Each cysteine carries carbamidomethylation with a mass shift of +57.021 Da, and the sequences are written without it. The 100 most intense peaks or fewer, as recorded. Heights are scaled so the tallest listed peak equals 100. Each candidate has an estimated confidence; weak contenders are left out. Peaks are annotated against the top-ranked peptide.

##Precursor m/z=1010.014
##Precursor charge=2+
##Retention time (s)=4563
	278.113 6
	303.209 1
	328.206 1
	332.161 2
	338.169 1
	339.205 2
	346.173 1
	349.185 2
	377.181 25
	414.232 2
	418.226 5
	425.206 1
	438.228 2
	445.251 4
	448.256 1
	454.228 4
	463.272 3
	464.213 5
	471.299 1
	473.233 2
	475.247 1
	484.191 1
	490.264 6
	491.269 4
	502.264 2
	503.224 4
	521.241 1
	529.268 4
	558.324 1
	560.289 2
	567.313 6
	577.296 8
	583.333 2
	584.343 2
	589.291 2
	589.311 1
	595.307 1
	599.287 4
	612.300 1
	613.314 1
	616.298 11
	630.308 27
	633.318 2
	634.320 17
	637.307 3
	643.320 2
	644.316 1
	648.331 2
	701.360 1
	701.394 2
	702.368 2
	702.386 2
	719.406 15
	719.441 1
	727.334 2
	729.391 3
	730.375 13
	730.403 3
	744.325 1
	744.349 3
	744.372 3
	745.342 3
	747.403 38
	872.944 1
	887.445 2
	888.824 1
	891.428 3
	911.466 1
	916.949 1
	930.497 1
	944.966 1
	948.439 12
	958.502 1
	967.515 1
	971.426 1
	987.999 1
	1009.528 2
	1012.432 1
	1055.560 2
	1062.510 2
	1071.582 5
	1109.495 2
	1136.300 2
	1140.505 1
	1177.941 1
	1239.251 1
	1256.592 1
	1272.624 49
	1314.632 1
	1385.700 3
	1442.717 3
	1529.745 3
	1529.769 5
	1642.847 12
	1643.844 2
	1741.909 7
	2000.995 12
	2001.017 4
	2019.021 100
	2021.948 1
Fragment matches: [(418.226, "y_4"), (630.308, "y_6 +PD"), (744.349, "y_7 +N"), (891.428, "y_8 +F"), (948.439, "y_9 +G"), (1272.624, "y_12 +PNI"), (1385.700, "y_13 +L"), (1442.717, "y_14 +G"), (1529.769, "y_15 +S"), (1642.847, "y_16 +I"), (1741.909, "y_17 +V"), (278.113, "b_2 +YN"), (377.181, "b_3 +V"), (490.264, "b_4 +I"), (577.296, "b_5 +S"), (634.320, "b_6 +G"), (747.403, "b_7 +L"), (958.502, "b_9 +PN"), (1071.582, "b_10 +I"), (612.300, "y_6-H2O"), (727.334, "y_7-NH3"), (473.233, "b_4-NH3"), (616.298, "b_6-H2O"), (729.391, "b_7-H2O"), (730.375, "b_7-NH3"), (349.185, "a_3"), (719.406, "a_7"), (930.497, "a_9"), (2019.021, "precursor"), (414.232, "internal NVIS"), (643.320, "internal PNIGFN"), (491.269, "b_4 iso1"), (1643.844, "y_16 iso1")]
Possible peptides:
#1 YNVISGLPNIGFNPDDGVK, 99%
Chemical formula: C91H139N23O29; Backbone bonds with an ion: 12 of 18; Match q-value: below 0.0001

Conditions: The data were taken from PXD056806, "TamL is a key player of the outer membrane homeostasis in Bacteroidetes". Organism of origin: Flavobacterium johnsoniae. Recorded for this sample: medium: CYE medium. The digestion used trypsin. Mass spectrometer used: timsTOF Pro.